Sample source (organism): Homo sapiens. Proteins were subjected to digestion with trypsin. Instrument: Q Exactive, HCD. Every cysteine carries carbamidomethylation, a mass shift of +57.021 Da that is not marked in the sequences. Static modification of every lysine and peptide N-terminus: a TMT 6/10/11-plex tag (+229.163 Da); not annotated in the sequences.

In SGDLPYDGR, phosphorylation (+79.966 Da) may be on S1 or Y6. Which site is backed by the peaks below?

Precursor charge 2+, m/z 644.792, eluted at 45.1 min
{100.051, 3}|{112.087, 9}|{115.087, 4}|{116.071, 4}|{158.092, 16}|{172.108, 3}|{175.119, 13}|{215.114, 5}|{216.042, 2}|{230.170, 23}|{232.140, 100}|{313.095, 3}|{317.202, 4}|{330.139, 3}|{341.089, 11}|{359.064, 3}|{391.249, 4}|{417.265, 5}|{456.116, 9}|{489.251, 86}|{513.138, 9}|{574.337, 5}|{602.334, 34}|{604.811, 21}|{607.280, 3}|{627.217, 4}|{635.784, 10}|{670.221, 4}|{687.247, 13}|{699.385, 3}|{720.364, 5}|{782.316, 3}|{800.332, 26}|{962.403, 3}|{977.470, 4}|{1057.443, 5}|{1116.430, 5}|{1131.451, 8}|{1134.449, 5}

It is Y6, and not S1, that fits b_3 at 489.251, b_4 at 602.334 and y_6 at 800.332. Site = Y6; peptide = SGDLPY[+79.9663]DGR.

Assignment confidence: near certain
Fragment assignments:
  112.087 immonium R-NH3
  158.092 y_1-NH3
  175.119 y_1
  215.114 y_2-NH3
  216.042 immonium Y(ph)
  230.170 tag ion
  232.140 y_2
  313.095 int. PY[+79.9663]-CO
  317.202 b_1
  330.139 y_3-NH3
  341.089 int. PY[+79.9663]
  359.064 int. Y[+79.9663]D
  456.116 int. PY[+79.9663]D
  489.251 b_3
  513.138 int. PY[+79.9663]DG
  574.337 a_4
  602.334 b_4
  635.784 precursor-H2O++
  670.221 y_5-NH3
  687.247 y_5
  699.385 b_5
  782.316 y_6-H2O
  800.332 y_6
  1057.443 b_7